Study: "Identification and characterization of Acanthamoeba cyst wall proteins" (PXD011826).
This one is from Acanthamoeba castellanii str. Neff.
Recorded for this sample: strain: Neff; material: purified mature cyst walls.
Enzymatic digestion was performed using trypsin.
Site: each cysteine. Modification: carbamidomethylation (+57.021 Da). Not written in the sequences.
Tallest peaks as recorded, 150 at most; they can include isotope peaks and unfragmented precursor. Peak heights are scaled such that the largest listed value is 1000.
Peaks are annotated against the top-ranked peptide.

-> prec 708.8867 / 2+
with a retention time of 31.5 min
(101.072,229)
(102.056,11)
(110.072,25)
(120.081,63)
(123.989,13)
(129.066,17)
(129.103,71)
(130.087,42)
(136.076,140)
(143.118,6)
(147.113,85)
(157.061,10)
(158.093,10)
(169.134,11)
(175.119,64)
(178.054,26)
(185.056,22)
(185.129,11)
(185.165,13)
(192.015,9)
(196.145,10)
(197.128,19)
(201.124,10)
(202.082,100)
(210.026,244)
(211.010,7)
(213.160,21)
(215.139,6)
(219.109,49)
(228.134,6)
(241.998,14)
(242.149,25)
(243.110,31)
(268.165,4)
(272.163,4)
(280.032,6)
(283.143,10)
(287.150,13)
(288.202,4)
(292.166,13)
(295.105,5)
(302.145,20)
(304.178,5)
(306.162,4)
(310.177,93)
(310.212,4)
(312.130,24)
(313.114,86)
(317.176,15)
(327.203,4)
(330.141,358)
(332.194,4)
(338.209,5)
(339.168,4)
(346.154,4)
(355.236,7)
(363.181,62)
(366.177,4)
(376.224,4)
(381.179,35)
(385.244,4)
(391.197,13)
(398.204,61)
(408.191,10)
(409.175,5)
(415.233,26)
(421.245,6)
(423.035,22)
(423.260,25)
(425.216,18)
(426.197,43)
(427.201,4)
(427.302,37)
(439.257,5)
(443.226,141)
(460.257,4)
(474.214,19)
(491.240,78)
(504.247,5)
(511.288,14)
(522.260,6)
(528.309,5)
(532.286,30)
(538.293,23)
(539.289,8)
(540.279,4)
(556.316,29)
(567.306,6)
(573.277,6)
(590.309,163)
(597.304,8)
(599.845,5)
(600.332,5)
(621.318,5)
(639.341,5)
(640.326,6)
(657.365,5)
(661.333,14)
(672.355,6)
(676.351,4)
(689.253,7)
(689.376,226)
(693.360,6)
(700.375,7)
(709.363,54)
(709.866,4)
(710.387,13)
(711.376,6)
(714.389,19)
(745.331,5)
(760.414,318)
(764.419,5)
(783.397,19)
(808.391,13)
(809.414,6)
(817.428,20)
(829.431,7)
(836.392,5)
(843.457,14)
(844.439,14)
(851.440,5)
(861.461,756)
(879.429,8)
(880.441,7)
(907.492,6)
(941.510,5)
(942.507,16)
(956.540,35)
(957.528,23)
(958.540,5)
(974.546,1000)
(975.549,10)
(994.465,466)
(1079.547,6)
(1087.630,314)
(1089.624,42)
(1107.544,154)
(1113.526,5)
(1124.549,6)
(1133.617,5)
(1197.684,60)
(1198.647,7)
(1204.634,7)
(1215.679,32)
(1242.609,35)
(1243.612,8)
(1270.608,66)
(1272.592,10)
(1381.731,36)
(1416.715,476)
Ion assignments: y(1) +R 175.12 | y(2) +M 306.16 | y(3) +G 363.18 | y(4) +Q 491.24 | y(5) +V 590.31 | y(6) +V 689.38 | y(7) +A 760.41 | y(8) +T 861.46 | y(9) +L 974.55 | y(10) +I 1087.63 | y(11) +Q 1215.68 | b(2) +SN 202.08 | b(3) +Q 330.14 | b(4) +I 443.23 | y(1)-NH3 158.09 | y(3)-NH3 346.15 | y(4)-NH3 474.21 | y(5)-NH3 573.28 | y(6)-NH3 672.36 | y(8)-H2O 843.46 | y(8)-NH3 844.44 | y(9)-H2O 956.54 | y(9)-NH3 957.53 | y(11)-H2O 1197.68 | b(2)-NH3 185.06 | b(3)-H2O 312.13 | b(3)-NH3 313.11 | b(4)-H2O 425.22 | b(4)-NH3 426.20 | b(6)-H2O 639.34 | b(6)-NH3 640.33 | a(3) 302.15 | a(4) 415.23 | precursor-NH3++ 700.38 | int(LT-H2O) 197.13 | int(LT) 215.14 | int(VQ) 228.13 | int(QI) 242.15 | int(NQ) 243.11 | int(TAV) 272.16 | int(VVQ) 327.20 | int(QIL) 355.24 | int(LTAV) 385.24 | immonium Q 101.07 | b(4)-NH3 13C 427.20 | y(9) 13C 975.55
Suggested sequence: SNQILTAVVQGMR - firm, 99%
Precursor mass error: +2.4 ppm | Share of listed intensity explained: 59% | Bonds covered: 11 of 12 | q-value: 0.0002 | Protein match: Importin beta subunit (ACA1_224340, L8GST2) | Neutral mass: 1415.759 Da